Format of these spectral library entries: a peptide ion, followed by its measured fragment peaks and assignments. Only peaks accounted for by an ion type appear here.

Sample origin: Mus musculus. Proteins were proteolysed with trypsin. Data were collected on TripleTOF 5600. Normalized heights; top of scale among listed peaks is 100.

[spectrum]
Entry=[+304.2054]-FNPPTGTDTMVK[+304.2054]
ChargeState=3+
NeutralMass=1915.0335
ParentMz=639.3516
	566.321/100 b2
	451.315/89 y1
	452.279/38 b1
	550.379/24 y2
	538.334/22 a2
	305.209/17 tag ion
	663.386/15 b3
	1350.737/12 y10
	681.427/11 y3
	569.253/11 PPTGTD internal
	861.468/8 b5
	918.510/8 b6
	424.276/7 a1
	1235.604/6 b9
	627.335/6 y9(2+)
	1134.569/6 b8
	1002.523/5 b7-NH3
	1217.581/5 b9-H2O
Estimated probability: 99%